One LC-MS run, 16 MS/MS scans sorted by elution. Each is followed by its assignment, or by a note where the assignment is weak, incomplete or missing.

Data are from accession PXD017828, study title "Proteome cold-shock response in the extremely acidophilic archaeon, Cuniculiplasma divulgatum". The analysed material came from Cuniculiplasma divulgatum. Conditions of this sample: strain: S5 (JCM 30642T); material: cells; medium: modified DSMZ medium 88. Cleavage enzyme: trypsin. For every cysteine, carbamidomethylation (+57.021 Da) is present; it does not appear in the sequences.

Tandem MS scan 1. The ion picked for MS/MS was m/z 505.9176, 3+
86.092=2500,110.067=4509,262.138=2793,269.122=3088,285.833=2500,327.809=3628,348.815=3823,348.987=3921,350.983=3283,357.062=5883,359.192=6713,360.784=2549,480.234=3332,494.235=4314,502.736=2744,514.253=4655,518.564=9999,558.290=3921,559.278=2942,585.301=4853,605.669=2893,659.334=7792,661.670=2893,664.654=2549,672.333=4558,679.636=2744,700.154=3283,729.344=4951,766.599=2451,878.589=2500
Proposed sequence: ERVEASGQTAQPDK
Est. probability: 99%
Elemental formula: C61H102N20O25; Calculated monoisotopic mass: 1514.7325 Da; Protein's organism: Cuniculiplasma divulgatum; Order taken from the database: E1-E4, A10-Q11, D13-K14
Matched peaks: {"262.138": "y_2+", "359.192": "y_3+", "558.290": "y_5+", "659.334": "y_6+", "514.253": "b_4+", "585.301": "b_5+", "672.333": "b_6+", "729.344": "b_7+", "269.122": "b_2-NH3+"}

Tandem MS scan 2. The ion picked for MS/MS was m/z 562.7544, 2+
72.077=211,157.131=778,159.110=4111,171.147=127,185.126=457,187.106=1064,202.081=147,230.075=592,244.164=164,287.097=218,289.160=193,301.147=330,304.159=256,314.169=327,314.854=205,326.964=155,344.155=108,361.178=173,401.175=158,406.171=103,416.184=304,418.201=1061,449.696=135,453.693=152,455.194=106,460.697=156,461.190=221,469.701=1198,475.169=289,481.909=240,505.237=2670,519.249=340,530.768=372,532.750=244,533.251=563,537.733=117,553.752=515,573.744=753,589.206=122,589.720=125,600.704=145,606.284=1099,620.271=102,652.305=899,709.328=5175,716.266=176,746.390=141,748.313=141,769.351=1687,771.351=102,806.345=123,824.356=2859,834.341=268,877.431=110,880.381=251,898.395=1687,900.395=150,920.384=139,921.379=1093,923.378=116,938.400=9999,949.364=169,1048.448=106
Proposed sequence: SVNDGFSGGER
Est. probability: 99%
Elemental formula: C45H69N15O19; Calculated monoisotopic mass: 1123.4894 Da; Protein's organism: Cuniculiplasma divulgatum; Order taken from the database: S1-V2, E10-R11
Matched peaks: {"304.159": "y_2+", "361.178": "y_3+", "418.201": "y_4+", "505.237": "y_5+", "652.305": "y_6+", "709.328": "y_7+", "824.356": "y_8+", "938.400": "y_9+", "469.701": "y_9++", "187.106": "b_2+", "301.147": "b_3+", "416.184": "b_4+", "620.271": "b_6+", "344.155": "y_3-NH3+", "401.175": "y_4-NH3+", "806.345": "y_8-H2O+", "920.384": "y_9-H2O+", "921.379": "y_9-NH3+", "460.697": "y_9-H2O++", "461.190": "y_9-NH3++", "455.194": "b_5-H2O+", "159.110": "a_2+", "553.752": "p-H2O++", "202.081": "internal SGG", "287.097": "internal NDG"}

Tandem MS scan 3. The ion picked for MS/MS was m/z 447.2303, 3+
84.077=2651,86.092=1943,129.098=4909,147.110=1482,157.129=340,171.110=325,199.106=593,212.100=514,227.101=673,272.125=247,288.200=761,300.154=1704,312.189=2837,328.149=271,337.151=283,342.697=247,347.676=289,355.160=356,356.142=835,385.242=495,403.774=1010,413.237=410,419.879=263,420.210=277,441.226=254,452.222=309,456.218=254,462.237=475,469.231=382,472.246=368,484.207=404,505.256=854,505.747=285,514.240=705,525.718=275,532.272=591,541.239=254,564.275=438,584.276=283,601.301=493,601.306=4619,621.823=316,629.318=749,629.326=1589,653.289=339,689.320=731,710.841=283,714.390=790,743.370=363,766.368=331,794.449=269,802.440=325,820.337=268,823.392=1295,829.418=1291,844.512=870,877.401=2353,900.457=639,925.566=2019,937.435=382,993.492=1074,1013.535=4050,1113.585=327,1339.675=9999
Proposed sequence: PEEIKNPDELR
Est. probability: 90%
Elemental formula: C57H94N16O21; Calculated monoisotopic mass: 1338.6779 Da; Protein's organism: Cuniculiplasma divulgatum; Order taken from the database: D8-E9, L10-R11
Matched peaks: {"288.200": "y_2+", "532.272": "y_4+", "629.326": "y_5+", "743.370": "y_6+", "1113.585": "y_9+", "621.823": "y_10++", "227.101": "b_2+", "356.142": "b_3+", "469.231": "b_4+", "347.676": "b_6-NH3++", "199.106": "a_2+", "328.149": "a_3+", "441.226": "p-H2O+++", "1339.675": "p+"}

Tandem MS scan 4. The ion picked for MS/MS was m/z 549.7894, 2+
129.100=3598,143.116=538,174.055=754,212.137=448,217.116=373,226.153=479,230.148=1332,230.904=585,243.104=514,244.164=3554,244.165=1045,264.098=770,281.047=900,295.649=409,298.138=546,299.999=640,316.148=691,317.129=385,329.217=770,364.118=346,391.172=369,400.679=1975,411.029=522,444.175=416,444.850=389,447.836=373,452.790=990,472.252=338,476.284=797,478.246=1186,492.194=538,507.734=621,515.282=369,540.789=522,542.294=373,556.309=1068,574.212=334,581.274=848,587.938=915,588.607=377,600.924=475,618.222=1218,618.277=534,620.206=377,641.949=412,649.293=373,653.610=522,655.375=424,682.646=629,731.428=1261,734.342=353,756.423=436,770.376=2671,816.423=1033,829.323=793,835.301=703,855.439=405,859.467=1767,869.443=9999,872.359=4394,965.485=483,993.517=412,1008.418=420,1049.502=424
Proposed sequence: TKVESFYPK
Est. probability: 85%
Elemental formula: C52H79N11O15; Calculated monoisotopic mass: 1097.5757 Da; Protein's organism: Cuniculiplasma divulgatum; Order taken from the database: T1-K2, E4-Y7, P8-K9
Matched peaks: {"244.165": "y_2+", "770.376": "y_6+", "869.443": "y_7+", "230.148": "b_2+", "329.217": "b_3+", "855.439": "b_7+", "226.153": "y_2-H2O+", "212.137": "b_2-H2O+", "540.789": "p-H2O++", "298.138": "internal VES-H2O", "316.148": "internal VES"}

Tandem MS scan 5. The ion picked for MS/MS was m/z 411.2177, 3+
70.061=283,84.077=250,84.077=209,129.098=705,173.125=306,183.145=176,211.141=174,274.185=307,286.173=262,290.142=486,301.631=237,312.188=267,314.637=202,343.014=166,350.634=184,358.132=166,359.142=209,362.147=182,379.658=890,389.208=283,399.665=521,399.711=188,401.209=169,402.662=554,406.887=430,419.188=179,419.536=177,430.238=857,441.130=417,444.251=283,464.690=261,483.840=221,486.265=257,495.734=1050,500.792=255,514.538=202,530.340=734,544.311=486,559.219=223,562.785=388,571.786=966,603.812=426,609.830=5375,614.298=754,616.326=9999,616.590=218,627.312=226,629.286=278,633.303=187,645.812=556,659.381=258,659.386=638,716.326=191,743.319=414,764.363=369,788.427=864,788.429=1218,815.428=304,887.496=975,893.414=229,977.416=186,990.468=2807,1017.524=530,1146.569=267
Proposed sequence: KLPENNFVDR
Est. probability: 90%
Elemental formula: C54H86N16O17; Calculated monoisotopic mass: 1230.6357 Da; Order taken from the database: K1-L2, N5-F7, D9-R10
Matched peaks: {"290.142": "y_2+", "389.208": "y_3+", "764.363": "y_6+", "893.414": "y_7+", "990.468": "y_8+", "495.734": "y_8++", "633.303": "y_5-NH3+", "616.326": "p++"}

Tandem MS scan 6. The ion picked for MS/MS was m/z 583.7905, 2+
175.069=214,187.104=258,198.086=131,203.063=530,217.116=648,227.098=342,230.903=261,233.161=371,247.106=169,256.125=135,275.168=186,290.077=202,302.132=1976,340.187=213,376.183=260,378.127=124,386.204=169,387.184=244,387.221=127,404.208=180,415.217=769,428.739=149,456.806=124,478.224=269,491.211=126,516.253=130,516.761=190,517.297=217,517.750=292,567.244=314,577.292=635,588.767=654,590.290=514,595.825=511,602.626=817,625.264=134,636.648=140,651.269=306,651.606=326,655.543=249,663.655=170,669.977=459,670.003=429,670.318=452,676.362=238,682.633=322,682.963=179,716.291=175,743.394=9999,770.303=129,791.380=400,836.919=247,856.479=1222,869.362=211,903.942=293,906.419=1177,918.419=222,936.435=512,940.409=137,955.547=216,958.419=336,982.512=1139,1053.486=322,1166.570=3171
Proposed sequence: LFDDVVSSER
Est. probability: 90%
Elemental formula: C50H79N13O19; Calculated monoisotopic mass: 1165.5615 Da; Protein's organism: Cuniculiplasma divulgatum; Order taken from the database: S7-R10
Matched peaks: {"478.224": "y_4+", "577.292": "y_5+", "676.362": "y_6+", "791.380": "y_7+", "906.419": "y_8+", "1053.486": "y_9+", "376.183": "b_3+", "491.211": "b_4+", "590.290": "b_5+", "233.161": "a_2+", "1166.570": "p+"}

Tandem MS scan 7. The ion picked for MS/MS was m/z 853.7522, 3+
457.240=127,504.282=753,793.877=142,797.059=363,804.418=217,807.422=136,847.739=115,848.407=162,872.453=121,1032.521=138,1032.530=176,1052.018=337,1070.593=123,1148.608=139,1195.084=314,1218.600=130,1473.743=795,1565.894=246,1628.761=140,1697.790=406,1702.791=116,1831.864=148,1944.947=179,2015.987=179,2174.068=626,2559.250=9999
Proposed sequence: AVSQASALQNELEGEPEETKEATK
Est. probability: 90%
Elemental formula: C106H175N29O44; Calculated monoisotopic mass: 2558.2348 Da; Protein's organism: Cuniculiplasma divulgatum; Order taken from the database: A1-V2, S3-Q4, Q9-E13, G14-E15, P16-K24
Matched peaks: {"1032.521": "y_9+", "1218.600": "y_11+", "1831.864": "y_16+", "1944.947": "y_17+", "2015.987": "y_18+", "1052.018": "y_19++", "2174.068": "y_20+", "1195.084": "y_22++", "797.059": "y_22+++", "457.240": "b_5+", "847.739": "p-H2O+++", "2559.250": "p+"}

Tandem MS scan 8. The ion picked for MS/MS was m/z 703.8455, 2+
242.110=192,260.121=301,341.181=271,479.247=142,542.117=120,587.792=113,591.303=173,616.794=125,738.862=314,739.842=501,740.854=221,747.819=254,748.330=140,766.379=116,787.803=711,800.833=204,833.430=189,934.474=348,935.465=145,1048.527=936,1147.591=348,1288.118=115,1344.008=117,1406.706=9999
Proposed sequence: SATVNTELSDLEK
Est. probability: 90%
Elemental formula: C58H99N15O25; Calculated monoisotopic mass: 1405.6937 Da; Protein's organism: Cuniculiplasma divulgatum; Order taken from the database: S1-T3, E7-L8, S9-K13
Matched peaks: {"591.303": "y_5+", "833.430": "y_7+", "934.474": "y_8+", "1048.527": "y_9+", "1147.591": "y_10+", "260.121": "b_3+", "242.110": "b_3-H2O+", "341.181": "b_4-H2O+", "1406.706": "p+"}

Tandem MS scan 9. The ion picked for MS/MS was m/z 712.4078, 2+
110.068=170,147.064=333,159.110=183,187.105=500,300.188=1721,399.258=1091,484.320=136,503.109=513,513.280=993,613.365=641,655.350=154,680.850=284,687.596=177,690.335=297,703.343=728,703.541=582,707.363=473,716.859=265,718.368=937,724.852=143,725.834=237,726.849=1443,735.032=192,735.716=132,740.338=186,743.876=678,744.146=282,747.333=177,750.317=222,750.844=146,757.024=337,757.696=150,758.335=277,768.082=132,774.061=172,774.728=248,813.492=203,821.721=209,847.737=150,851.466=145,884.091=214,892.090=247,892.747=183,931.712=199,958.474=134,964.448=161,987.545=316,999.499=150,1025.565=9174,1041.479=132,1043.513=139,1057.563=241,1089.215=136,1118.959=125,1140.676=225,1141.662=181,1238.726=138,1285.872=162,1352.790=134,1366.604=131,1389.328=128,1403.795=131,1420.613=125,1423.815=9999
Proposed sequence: SVIVPDSIPEIVR
Est. probability: 90%
Elemental formula: C64H110N16O20; Calculated monoisotopic mass: 1422.8082 Da; Order taken from the database: S1-V2, P5-D6, S7-I8, P9-R13
Matched peaks: {"613.365": "y_5+", "813.492": "y_7+", "1025.565": "y_9+", "513.280": "y_9++", "187.105": "b_2+", "300.188": "b_3+", "399.258": "b_4+", "159.110": "a_2+", "1423.815": "p+"}

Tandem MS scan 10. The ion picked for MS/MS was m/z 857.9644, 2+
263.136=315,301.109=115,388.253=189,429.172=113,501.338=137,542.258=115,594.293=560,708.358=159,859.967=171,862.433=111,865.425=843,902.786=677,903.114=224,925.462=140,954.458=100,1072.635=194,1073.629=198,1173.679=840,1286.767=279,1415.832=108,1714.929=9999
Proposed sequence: NGEQLTTEDLLILQK
Est. probability: 90%
Elemental formula: C74H127N19O27; Calculated monoisotopic mass: 1713.9149 Da; Protein's organism: Cuniculiplasma divulgatum; Order taken from the database: N1-E3, T7-L11, L13-K15
Matched peaks: {"388.253": "y_3+", "501.338": "y_4+", "1072.635": "y_9+", "1173.679": "y_10+", "1286.767": "y_11+", "301.109": "b_3+", "429.172": "b_4+", "542.258": "b_5+", "1714.929": "p+"}

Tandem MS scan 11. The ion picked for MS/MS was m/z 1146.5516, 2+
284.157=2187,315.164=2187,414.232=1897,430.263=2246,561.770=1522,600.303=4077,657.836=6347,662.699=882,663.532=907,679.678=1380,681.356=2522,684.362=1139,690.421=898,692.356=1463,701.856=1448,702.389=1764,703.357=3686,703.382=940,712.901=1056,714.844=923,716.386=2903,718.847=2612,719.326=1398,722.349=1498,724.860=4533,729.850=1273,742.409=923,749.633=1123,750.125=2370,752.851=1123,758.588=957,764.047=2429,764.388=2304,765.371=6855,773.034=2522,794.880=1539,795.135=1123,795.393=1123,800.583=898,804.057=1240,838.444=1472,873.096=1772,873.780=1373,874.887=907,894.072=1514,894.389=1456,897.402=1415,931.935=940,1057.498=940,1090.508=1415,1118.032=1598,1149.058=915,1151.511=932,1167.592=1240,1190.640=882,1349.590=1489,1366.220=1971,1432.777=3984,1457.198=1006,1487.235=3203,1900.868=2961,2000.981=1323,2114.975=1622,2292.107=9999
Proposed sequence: SINVIGSESMAICNWEAPSVK
Est. probability: 60%
Matched peaks: {"430.263": "y_4+", "1090.508": "y_9+", "315.164": "b_3+", "414.232": "b_4+", "874.887": "y_16-NH3++", "2292.107": "p+"}

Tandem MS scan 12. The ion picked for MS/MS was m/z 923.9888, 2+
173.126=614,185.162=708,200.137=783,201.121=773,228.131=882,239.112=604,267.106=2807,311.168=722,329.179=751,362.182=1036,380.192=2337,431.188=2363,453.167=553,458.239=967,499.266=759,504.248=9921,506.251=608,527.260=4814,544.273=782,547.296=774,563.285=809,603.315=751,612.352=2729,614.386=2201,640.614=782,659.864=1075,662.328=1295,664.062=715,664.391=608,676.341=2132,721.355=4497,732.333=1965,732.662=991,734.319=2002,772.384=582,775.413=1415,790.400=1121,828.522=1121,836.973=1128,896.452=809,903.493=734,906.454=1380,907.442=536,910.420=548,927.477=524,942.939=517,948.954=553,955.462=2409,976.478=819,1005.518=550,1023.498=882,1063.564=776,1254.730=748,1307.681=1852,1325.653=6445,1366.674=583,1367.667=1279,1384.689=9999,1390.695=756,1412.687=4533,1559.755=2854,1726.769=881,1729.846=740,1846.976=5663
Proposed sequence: VISEALSAAVMVEQFPR
Est. probability: 90%
Elemental formula: C82H135N21O25S; Calculated monoisotopic mass: 1845.9659 Da; Protein's organism: Cuniculiplasma divulgatum; Order taken from the database: V1-A9, Q14-R17
Matched peaks: {"547.296": "y_4+", "676.341": "y_5+", "775.413": "y_6+", "906.454": "y_7+", "1005.518": "y_8+", "185.162": "a_2+", "1846.976": "p+"}

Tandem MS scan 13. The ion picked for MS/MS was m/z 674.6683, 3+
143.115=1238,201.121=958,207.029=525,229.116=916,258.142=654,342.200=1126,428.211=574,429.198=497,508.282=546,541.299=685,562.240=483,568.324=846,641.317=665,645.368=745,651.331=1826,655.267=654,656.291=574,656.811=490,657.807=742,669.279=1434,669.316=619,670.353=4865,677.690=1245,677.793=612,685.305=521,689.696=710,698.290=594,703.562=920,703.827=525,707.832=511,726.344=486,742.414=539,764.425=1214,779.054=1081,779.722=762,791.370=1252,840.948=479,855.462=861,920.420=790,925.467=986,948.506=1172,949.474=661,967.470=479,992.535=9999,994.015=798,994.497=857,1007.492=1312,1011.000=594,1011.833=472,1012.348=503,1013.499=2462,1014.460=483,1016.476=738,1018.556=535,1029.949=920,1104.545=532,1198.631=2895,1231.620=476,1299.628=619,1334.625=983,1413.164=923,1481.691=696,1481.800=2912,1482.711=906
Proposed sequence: AGADIIFTEALENPEEFR
Est. probability: 90%
Elemental formula: C90H136N22O31; Calculated monoisotopic mass: 2020.9742 Da; Protein's organism: Cuniculiplasma divulgatum; Order taken from the database: A1-I5, T8-E9, A10-L11, N13-R18
Matched peaks: {"791.370": "y_6+", "920.420": "y_7+", "1104.545": "y_9+", "1334.625": "y_11+", "1481.691": "y_12+", "428.211": "b_5+", "541.299": "b_6+", "1231.620": "b_12+", "1016.476": "y_8-NH3+", "967.470": "y_17-NH3++", "670.353": "b_7-H2O+"}

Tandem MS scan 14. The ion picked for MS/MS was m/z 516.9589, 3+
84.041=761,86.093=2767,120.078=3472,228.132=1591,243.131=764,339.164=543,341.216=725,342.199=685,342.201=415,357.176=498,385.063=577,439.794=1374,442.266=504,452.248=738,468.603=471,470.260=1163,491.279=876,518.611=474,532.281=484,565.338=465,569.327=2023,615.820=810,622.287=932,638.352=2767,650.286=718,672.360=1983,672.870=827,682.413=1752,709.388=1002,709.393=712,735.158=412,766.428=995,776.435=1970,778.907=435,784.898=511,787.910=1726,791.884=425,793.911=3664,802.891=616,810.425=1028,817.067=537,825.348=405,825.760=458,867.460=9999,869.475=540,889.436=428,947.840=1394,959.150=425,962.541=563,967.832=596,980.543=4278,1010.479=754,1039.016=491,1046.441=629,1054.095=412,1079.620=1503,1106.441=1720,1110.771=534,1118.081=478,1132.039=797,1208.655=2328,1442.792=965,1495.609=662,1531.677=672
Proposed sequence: GAVLEVLGTAFSSGIK
Est. probability: 99%
Elemental formula: C70H117N17O22; Calculated monoisotopic mass: 1547.8559 Da; Protein's organism: Cuniculiplasma divulgatum; Order taken from the database: G1-V3, S12-K16
Matched peaks: {"491.279": "y_5+", "638.352": "y_6+", "709.388": "y_7+", "810.425": "y_8+", "867.460": "y_9+", "980.543": "y_10+", "1079.620": "y_11+", "1208.655": "y_12+", "228.132": "b_3+", "341.216": "b_4+", "470.260": "b_5+", "569.327": "b_6+", "682.413": "b_7+", "962.541": "y_10-H2O+", "452.248": "b_5-H2O+", "442.266": "a_5+", "342.201": "internal VLE", "120.078": "imm. F"}

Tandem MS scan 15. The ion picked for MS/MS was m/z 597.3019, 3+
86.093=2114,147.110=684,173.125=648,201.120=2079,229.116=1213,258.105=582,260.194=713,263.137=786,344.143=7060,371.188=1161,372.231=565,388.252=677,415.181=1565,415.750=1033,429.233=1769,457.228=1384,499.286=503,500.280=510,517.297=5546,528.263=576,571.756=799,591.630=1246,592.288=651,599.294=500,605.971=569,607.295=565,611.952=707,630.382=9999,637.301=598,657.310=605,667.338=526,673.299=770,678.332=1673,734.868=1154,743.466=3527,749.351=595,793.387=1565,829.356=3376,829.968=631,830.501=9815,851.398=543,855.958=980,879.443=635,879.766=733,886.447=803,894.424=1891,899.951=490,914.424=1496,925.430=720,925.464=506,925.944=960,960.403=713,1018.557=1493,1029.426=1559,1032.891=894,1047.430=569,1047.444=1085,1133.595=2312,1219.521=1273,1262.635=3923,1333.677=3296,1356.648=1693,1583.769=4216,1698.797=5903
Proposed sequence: LDDIAEDGMSLIEQIK
Est. probability: 99%
Elemental formula: C76H128N18O29S; Calculated monoisotopic mass: 1788.8815 Da; Order taken from the database: L1-D2, I15-K16
Matched peaks: {"260.194": "y_2+", "388.252": "y_3+", "517.297": "y_4+", "630.382": "y_5+", "743.466": "y_6+", "372.231": "y_6++", "830.501": "y_7+", "415.750": "y_7++", "1018.557": "y_9+", "1133.595": "y_10+", "1262.635": "y_11+", "1333.677": "y_12+", "667.338": "y_12++", "229.116": "b_2+", "344.143": "b_3+", "457.228": "b_4+", "528.263": "b_5+", "657.310": "b_6+", "829.356": "b_8+", "960.403": "b_9+", "1047.430": "b_10+", "499.286": "y_4-H2O+", "500.280": "y_4-NH3+", "1029.426": "b_10-H2O+", "201.120": "a_2+", "429.233": "a_4+", "591.630": "p-NH3+++", "415.181": "internal DDIA"}

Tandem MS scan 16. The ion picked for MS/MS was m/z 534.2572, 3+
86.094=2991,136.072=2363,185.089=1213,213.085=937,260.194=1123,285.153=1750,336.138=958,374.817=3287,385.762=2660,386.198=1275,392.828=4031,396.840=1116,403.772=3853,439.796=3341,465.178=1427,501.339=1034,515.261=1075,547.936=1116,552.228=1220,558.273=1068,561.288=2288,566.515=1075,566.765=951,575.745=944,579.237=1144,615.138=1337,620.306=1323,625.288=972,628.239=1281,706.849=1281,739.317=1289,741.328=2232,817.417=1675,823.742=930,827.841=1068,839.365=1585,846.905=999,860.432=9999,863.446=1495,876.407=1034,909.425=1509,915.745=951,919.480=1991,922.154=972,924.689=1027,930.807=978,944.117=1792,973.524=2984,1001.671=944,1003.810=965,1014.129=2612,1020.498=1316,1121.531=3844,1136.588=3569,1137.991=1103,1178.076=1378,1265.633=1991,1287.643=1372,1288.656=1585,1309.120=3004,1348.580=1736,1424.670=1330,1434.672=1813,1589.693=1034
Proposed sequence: GMFEYIGELADDIK
Est. probability: 99%
Elemental formula: C72H109N15O24S; Calculated monoisotopic mass: 1599.7491 Da; Protein's organism: Cuniculiplasma divulgatum; Order taken from the database: G1-M2, G7-L9, A10-D12, I13-K14
Matched peaks: {"260.194": "y_2+", "561.288": "y_5+", "860.432": "y_8+", "973.524": "y_9+", "1136.588": "y_10+", "1265.633": "y_11+", "706.849": "y_12++", "336.138": "b_3+", "465.178": "b_4+", "628.239": "b_5+", "741.328": "b_6+", "86.094": "imm. L/I"}